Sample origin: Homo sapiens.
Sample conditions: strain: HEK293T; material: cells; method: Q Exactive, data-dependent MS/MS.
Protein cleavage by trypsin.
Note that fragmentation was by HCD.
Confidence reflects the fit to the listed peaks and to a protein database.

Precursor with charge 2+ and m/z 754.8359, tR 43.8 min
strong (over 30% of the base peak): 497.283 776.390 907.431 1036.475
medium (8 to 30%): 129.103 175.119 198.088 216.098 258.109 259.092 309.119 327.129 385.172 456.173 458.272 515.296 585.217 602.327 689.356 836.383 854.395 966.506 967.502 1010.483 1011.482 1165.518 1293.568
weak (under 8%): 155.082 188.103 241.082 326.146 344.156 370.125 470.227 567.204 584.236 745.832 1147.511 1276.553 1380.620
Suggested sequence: QSQEEMSSSGPSVR
Reliability: 0.99
Modifications: none | Theoretical neutral mass: 1507.6573 Da | Error: -0.0 ppm | Bonds covered: 10 of 13 | Protein: Serine/threonine-protein kinase Nek4 (NEK4, P51957) | Position in protein: 623-636 | Species: Homo sapiens | Order not fixed by the main ion series: Q1-S2, P11-V13
Peak identities:
155.082 → int GP
175.119 → y(1)+
188.103 → a(2)+
198.088 → b(2)-H2O+
216.098 → b(2)+
241.082 → int EE-H2O
258.109 → int QE
259.092 → int EE
326.146 → b(3)-H2O+
327.129 → b(3)-NH3+
344.156 → b(3)+
456.173 → b(4)-NH3+
458.272 → y(4)+
497.283 → y(5)-H2O+
515.296 → y(5)+
584.236 → b(5)-H2O+
585.217 → b(5)-NH3+
602.327 → y(6)+
689.356 → y(7)+
745.832 → precursor-H2O++
776.390 → y(8)+
907.431 → y(9)+
1036.475 → y(10)+
1147.511 → y(11)-H2O+
1165.518 → y(11)+
1276.553 → y(12)-NH3+
1293.568 → y(12)+